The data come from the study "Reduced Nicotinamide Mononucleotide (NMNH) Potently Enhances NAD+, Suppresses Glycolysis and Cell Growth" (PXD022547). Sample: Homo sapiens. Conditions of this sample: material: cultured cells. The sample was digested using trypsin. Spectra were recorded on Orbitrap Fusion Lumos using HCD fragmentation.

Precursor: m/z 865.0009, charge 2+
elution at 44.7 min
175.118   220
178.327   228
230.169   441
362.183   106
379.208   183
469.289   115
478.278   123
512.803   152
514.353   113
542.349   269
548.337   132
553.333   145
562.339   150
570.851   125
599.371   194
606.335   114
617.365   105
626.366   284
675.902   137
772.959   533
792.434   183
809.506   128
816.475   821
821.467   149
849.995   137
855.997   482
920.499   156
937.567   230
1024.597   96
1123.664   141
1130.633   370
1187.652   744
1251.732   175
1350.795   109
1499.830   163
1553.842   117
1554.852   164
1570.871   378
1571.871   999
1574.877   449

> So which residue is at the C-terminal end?
Arginine, written R.

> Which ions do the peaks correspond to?
175.118 → y1
230.169 → tag ion
362.183 → y3-NH3
379.208 → y3
469.289 → b7 2+
478.278 → y4
512.803 → b8 2+
514.353 → a3
542.349 → b3
553.333 → b9-H2O 2+
562.339 → b9 2+
599.371 → b4
606.335 → y5
617.365 → b10-H2O 2+
626.366 → b10 2+
675.902 → b11 2+
772.959 → y12 2+
792.434 → y7
809.506 → b6
816.475 → y13 2+
855.997 → precursor-H2O 2+
920.499 → y8
937.567 → b7
1024.597 → b8
1123.664 → b9
1130.633 → y10
1187.652 → y11
1251.732 → b10
1350.795 → b11

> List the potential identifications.
* PSK[+229.1629]GPLQSVQVFGR, 99%

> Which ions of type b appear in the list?
b3, b4, b6, b7, b8, b9, b10 and b11.

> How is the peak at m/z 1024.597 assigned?
The peak at m/z 1024.597 is assigned to b8, which represents the first 8 residues (PSKGPLQS), charge 1+.

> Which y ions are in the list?
y1, y3, y4, y5, y7, y8, y10, y11, y12 and y13.

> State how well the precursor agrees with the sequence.
The theoretical value, m/z 865.0015, yields a relative error of -0.7 ppm.